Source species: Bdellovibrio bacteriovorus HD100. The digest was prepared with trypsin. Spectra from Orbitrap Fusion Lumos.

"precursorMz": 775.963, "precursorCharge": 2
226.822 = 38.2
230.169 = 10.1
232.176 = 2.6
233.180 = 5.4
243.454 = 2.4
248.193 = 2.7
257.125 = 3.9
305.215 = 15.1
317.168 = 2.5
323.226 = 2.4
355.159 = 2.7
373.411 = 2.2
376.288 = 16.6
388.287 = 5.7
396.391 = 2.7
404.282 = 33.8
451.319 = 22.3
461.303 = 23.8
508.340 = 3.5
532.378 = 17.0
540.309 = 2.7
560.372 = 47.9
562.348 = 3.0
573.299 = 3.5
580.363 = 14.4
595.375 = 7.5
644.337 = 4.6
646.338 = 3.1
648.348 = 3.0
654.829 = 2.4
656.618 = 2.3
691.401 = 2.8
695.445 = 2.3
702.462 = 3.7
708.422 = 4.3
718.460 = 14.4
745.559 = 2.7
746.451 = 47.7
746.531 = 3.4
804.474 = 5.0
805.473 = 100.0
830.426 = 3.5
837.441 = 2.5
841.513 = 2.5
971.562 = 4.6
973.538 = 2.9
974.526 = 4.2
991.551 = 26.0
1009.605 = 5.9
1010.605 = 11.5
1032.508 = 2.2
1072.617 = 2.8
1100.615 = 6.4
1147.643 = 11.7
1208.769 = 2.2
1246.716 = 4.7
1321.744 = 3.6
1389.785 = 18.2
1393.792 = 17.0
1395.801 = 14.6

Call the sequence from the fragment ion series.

Precursor neutral mass is 1549.911 Da (m/z 775.963, charge state 2+).

The y ions, taken from the C-terminus, build up from water plus a proton (19.018):
y1 451.319: +432.301 = K(+304.21)
y2 580.363: +129.044 = E
y3 708.422: +128.059 = Q
y4 805.473: +97.051 = P
y5 991.551: +186.078 = W
y ion 1147.643: +156.092 = a gap, perhaps R, or G + V
From: last y ion; to: whole peptide (MH+); difference: 403.28 = V with the terminal +304.21

b ladder from the N-terminus, baseline proton = 1.007:
b1 404.282: +403.275 = V with the terminal +304.21
b2 461.303: +57.021 = G
b3 560.372: +99.069 = V
b4 746.451: +186.079 = W
b6 971.562: +225.111 = a gap, perhaps P + Q
b7 1100.615: +129.053 = E
From the last b ion to the whole peptide (MH+, less water): 432.29 = K(+304.21)

Peptide matched to the spectrum: [+304.2071]-VGVWPQEK[+304.2071], computed mass 1549.911 Da.

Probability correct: 99%
Matched peaks: 305.215 = intact tag | 355.159 = int PQE | 376.288 = a1 | 404.282 = b1 | 451.319 = y1 | 461.303 = b2 | 532.378 = a3 | 560.372 = b3 | 562.348 = y2-H2O | 580.363 = y2 | 691.401 = y3-NH3 | 708.422 = y3 | 718.460 = a4 | 746.451 = b4 | 805.473 = y4 | 971.562 = b6 | 973.538 = y5-H2O | 974.526 = y5-NH3 | 991.551 = y5 | 1072.617 = y6-H2O | 1100.615 = b7 | 1147.643 = y7